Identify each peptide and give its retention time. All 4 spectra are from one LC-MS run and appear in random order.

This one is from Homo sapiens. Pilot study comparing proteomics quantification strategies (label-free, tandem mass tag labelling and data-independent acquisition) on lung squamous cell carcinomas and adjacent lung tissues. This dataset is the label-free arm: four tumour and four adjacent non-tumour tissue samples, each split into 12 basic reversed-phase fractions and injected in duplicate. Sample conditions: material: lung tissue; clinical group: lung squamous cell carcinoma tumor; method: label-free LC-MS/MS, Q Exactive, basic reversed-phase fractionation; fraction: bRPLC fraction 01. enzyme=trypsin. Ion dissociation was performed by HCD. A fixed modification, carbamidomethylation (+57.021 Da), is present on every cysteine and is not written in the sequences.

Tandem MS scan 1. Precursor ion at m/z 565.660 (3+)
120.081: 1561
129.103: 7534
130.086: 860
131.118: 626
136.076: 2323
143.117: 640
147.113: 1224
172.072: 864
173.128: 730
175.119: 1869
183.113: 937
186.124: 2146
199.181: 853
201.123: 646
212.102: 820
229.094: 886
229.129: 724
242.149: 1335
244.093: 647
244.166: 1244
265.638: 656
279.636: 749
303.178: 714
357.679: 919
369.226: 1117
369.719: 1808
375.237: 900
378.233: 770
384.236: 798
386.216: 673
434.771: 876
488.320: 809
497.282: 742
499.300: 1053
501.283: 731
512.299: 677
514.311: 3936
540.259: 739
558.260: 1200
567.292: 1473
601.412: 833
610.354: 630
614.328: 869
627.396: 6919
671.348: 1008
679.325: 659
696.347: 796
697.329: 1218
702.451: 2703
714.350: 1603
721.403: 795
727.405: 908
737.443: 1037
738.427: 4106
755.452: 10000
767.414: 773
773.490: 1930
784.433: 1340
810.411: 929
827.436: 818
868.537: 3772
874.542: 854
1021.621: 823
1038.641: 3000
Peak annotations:
y1	147.113
y2	244.166
y4	514.311
y5	627.396
y6	755.452
y6^2	378.233
y7	868.537
y7^2	434.771
y9	1038.641
b2	229.129
b5	558.260
b5^2	279.636
b7	714.350
b7^2	357.679
b8	827.436
y1-18	129.103
y1-17	130.086
y4-17	497.282
y6-17	738.427
y6-17^2	369.719
y9-17	1021.621
b2-17	212.102
b5-18	540.259
b7-18	696.347
b7-17	697.329
b8-17	810.411
int. TV-28	173.128
int. TV-18	183.113
int. TV	201.123
int. NN	229.094
int. IQ	242.149
int. LNR	384.236
Leading candidate: (carb)-GKNNTVGLIQLNRPK, probability 0.99
tR = 21.9 min

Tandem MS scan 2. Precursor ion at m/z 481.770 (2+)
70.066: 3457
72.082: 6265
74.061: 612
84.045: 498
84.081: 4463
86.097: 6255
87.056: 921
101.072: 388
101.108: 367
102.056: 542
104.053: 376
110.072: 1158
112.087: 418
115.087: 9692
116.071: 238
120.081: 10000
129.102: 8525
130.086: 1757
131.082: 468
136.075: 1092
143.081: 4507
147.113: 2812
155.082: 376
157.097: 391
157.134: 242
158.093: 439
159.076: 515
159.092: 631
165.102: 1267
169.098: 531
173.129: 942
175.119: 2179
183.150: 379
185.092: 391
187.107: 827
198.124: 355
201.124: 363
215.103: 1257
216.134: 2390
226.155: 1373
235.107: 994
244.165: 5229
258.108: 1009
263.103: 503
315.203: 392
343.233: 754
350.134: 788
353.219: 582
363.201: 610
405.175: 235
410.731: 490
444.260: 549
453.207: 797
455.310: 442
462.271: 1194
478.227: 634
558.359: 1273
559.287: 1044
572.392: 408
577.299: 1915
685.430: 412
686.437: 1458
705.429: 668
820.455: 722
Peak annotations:
y1	147.113
y2	244.165
y3	343.233
y5	558.359
y6	705.429
y6^2	353.219
y7	820.455
y7^2	410.731
b1	143.081
b2	258.108
b3	405.175
y1-18	129.102
y1-17	130.086
y2-18	226.155
a1	115.087
int. SK-18	198.124
int. SK	216.134
int. FS	235.107
int. DF	263.103
int. SKV	315.203
int. DFS	350.134
int. FSK	363.201
int. FSKV	462.271
int. DFSK	478.227
imm. P	70.066
imm. V	72.082
imm. K-17	84.081
imm. K	101.108
imm. F	120.081
Leading candidate: (carb)-VDFSKVPK, probability 0.99
tR = 25.0 min

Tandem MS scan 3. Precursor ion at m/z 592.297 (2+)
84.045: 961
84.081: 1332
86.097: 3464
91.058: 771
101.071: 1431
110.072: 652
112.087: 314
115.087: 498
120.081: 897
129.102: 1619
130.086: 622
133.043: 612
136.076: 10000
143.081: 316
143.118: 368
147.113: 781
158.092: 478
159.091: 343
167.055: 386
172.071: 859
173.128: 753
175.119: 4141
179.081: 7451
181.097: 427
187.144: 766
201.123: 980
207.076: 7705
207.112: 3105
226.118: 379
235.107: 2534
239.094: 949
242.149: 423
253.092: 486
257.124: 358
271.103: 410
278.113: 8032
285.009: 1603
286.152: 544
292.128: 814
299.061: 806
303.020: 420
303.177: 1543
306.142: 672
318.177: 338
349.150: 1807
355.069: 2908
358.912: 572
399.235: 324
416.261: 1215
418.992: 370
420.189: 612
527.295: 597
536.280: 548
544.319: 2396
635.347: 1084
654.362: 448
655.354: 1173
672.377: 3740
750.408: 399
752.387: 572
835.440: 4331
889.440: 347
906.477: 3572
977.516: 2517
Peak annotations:
y1	175.119
y2	303.177
y3	416.261
y4	544.319
y5	672.377
y6	835.440
y7	906.477
y8	977.516
b1	207.076
b2	278.113
b3	349.150
y1-17	158.092
y2-17	286.152
y3-17	399.235
y4-17	527.295
y5-17	655.354
a1	179.081
int. AA-28	115.087
int. AA	143.081
int. AY-28	207.112
int. AY	235.107
int. QL	242.149
int. QQ	257.124
int. YQ	292.128
int. AAY	306.142
int. YQQ	420.189
imm. Q-17	84.045
imm. L/I	86.097
imm. Q	101.071
imm. R-17	112.087
imm. Y	136.076
Leading candidate: (carb)-YAAYQQLQR, probability 0.99
tR = 32.8 min

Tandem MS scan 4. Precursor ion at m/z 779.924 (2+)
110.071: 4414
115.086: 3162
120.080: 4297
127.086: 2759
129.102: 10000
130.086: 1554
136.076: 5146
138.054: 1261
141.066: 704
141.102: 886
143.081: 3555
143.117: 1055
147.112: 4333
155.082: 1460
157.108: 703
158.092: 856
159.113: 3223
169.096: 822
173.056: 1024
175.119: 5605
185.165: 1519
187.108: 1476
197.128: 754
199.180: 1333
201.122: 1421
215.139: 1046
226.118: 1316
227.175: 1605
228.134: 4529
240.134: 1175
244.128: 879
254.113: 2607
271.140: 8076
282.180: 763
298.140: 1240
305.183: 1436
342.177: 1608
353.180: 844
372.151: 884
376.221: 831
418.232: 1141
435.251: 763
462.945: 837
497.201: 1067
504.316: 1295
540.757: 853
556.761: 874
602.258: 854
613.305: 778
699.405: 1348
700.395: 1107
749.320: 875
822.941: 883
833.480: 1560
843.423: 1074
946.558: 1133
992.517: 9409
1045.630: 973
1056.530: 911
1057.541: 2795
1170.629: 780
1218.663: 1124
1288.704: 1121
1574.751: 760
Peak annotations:
y1	147.112
y3	305.183
y4	376.221
y5	504.316
y8	833.480
y9	946.558
y10	1045.630
y13	1288.704
b1	143.081
b2	271.140
b3	342.177
b6	613.305
y1-18	129.102
y1-17	130.086
y2-17	187.108
b2-17	254.113
b5-17	497.201
a1	115.086
int. QAGD	372.151
Leading candidate: (carb)-VQAGDVITIDKATGK, probability 0.99
tR = 30.2 min